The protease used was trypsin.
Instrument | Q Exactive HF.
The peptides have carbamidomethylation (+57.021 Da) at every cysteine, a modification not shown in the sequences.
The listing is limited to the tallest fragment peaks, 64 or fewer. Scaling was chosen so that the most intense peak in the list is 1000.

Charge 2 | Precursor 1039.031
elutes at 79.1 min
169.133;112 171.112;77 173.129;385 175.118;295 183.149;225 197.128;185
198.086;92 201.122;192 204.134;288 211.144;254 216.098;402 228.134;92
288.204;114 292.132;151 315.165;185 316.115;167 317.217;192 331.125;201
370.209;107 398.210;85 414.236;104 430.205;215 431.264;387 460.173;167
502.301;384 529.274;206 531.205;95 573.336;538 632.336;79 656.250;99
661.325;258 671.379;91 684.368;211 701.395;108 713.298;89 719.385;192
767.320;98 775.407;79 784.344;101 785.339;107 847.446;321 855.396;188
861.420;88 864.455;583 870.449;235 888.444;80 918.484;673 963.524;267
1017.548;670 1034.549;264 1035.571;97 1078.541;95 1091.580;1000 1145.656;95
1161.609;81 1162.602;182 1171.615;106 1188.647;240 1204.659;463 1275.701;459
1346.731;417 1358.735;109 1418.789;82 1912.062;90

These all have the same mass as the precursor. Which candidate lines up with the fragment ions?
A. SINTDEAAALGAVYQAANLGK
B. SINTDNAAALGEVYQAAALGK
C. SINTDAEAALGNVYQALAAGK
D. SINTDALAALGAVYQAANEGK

SINTDEAAALGAVYQAANLGK (A). Series b and y, matched ions: 15 for A, 4 for B, 8 for C and 3 for D.

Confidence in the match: 0.99
Matched peaks: 204.134: y2 +GK, 317.217: y3 +L, 431.264: y4 +N, 502.301: y5 +A, 573.336: y6 +A, 701.395: y7 +Q, 864.455: y8 +Y, 963.524: y9 +V, 1034.549: y10 +A, 1091.580: y11 +G, 1204.659: y12 +L, 1275.701: y13 +A, 1346.731: y14 +A, 201.122: b2 +SI, 315.165: b3 +N, 414.236: y4-NH3, 684.368: y7-NH3, 1017.548: y10-NH3, 398.210: b4-H2O, 713.298: b7-H2O, 784.344: b8-H2O, 785.339: b8-NH3, 855.396: b9-H2O, 173.129: a2, 171.112: internal LG, 198.086: internal NT-H2O, 216.098: internal NT, 228.134: internal IN, 316.115: internal DEA, 331.125: internal NTD, 370.209: internal AANL